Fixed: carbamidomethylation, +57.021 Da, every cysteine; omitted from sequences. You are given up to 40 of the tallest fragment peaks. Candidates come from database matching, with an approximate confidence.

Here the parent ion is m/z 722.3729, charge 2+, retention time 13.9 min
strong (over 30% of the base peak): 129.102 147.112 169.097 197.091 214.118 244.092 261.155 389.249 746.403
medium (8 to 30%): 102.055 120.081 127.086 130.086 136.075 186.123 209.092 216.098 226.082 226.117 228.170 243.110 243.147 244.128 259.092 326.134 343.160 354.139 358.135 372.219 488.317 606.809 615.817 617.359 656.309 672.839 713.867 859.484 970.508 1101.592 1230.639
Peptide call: VNENQLEEVKNK
P(correct): 99%
Mods: none | Elemental formula: C60H102N18O23 | Precursor mass error: -3.7 ppm | Backbone bonds with an ion: 10 of 11 | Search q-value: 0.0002 | Precursor neutral mass: 1442.731 Da | Residues whose order the peaks leave open: N4-Q5
Ions assigned: 102.055 [imm E], 129.102 [y1-H2O+], 130.086 [y1-NH3+], 147.112 [y1+], 186.123 [a2+], 197.091 [b2-NH3+], 214.118 [b2+], 216.098 [int. NE-CO], 226.082 [int. NE-H2O], 228.170 [int. VK], 243.110 [int. NQ], 244.092 [int. NE], 244.128 [y2-NH3+], 259.092 [int. EE], 261.155 [y2+], 326.134 [b3-NH3+], 343.160 [b3+], 358.135 [int. NEN], 372.219 [y3-NH3+], 389.249 [y3+], 488.317 [y4+], 606.809 [y10-H2O++], 615.817 [y10++], 617.359 [y5+], 672.839 [y11++], 713.867 [prec-NH3++], 746.403 [y6+], 859.484 [y7+], 1101.592 [y9+], 1230.639 [y10+]

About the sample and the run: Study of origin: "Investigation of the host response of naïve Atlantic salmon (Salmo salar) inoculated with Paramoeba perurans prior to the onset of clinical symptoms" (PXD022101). The sample derives from Salmo salar. Proteins were digested with trypsin. Tandem mass spectra were obtained on Q Exactive by means of HCD fragmentation.